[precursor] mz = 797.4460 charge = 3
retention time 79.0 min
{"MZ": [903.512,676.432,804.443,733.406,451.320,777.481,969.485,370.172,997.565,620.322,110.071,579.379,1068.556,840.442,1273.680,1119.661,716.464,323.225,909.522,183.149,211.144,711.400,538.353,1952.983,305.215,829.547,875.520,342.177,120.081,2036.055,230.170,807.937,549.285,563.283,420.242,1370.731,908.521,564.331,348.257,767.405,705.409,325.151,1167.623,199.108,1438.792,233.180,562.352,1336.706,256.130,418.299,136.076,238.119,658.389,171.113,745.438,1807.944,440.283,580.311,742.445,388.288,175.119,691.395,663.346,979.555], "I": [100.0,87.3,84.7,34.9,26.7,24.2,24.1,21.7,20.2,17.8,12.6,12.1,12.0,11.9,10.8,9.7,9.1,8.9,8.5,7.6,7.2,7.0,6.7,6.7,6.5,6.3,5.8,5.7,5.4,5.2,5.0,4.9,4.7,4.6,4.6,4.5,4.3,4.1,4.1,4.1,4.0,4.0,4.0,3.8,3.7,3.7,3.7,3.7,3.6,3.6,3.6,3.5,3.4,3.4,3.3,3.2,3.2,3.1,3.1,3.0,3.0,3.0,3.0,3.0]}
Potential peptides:
  [+304.2071]-DEALAVPTGNPLMTPQK[+304.2071] - 99%
Mods: a TMTpro tag on the N-terminus and a TMTpro tag on K17 | Molecular formula: C93[13C]14H178N22[15N]4O32S | Theoretical neutral mass: 2389.3172 Da | Mass error: -0.4 ppm | Explained intensity: 65% | Bonds covered: 11 of 16 | Source protein: Dedicator of cytokinesis 9 (Dock9, F1LSM8) | Species: Rattus norvegicus | Observed mass: 2389.316 Da | Order taken from the database: P7-L12
Fragment matches:
* 171.11 = internal-AV
* 183.15 = internal-PL-CO
* 199.11 = internal-PT
* 211.14 = internal-PL
* 238.12 = internal-PTG-H2O
* 256.13 = internal-PTG
* 305.22 = whole tag
* 370.17 = internal-PTGN
* 420.24 = b1
* 451.32 = y1
* 549.29 = b2
* 562.35 = y2-NH3
* 579.38 = y2
* 580.31 = internal-PTGNPL
* 620.32 = b3
* 676.43 = y3
* 705.41 = a4
* 733.41 = b4
* 777.48 = y4
* 804.44 = b5
* 875.52 = a6
* 903.51 = b6
* 908.52 = y5

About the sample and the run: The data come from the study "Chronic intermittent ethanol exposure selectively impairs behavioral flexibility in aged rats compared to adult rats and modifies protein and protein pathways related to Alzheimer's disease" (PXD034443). The sample material stems from Rattus norvegicus. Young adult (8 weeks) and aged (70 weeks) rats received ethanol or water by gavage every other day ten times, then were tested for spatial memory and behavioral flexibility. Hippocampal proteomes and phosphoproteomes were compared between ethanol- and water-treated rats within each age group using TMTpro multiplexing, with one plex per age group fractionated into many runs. Sample conditions: material: hippocampus; time: aged (70 weeks old at start); tmt mix: ethanol gavage and water gavage rats; fraction: 3. Proteolytic enzyme: trypsin. Spectrometer: Q Exactive HF.